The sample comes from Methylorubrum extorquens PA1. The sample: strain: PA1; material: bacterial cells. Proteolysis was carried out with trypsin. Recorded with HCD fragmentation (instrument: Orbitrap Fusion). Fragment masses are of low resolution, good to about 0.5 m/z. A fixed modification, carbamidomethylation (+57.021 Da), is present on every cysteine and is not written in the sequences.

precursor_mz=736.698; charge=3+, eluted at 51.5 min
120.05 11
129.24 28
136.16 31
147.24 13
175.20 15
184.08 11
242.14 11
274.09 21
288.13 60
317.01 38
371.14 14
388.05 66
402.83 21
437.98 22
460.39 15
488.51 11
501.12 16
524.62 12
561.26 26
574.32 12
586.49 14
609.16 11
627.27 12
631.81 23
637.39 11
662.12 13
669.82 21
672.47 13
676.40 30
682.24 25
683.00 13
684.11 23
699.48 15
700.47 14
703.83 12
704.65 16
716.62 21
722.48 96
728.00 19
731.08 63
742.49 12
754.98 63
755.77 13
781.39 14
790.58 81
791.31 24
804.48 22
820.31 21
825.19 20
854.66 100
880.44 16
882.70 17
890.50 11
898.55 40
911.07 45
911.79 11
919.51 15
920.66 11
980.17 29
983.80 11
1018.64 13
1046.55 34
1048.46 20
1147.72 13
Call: [+43.0058]-SADALKAPTYVEDKDSGELR
ID confidence: probable
Alternatives: n/a
Modified residues: carbamylation on the N-terminus
Theoretical neutral mass: 2207.0706 Da
Intensity explained: 56%
Backbone bonds with an ion: 15 of 19
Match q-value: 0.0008
Organism: Methylorubrum extorquens
Residues whose order the peaks leave open: S1-A2, P8-T9, S16-E18
Annotated peaks:
m/z 854.66: y15^2
m/z 790.58: y14^2
m/z 388.05: b4
m/z 754.98: y13^2
m/z 731.08: prec-H2O^3
m/z 288.13: y2
m/z 911.07: y16^2
m/z 898.55: b9
m/z 317.01: b3
m/z 136.16: imm Y
m/z 676.40: y6
m/z 561.26: y5
m/z 682.24: b7-H2O
m/z 804.48: y7
m/z 402.83: y7^2
m/z 669.82: y18^3
m/z 1048.46: y9
m/z 501.12: b5
m/z 880.44: b9-H2O
m/z 919.51: y8
m/z 175.20: y1
m/z 460.39: y8^2
m/z 1147.72: y10
m/z 574.32: y10^2
m/z 184.08: b2-H2O
m/z 920.66: y8 13C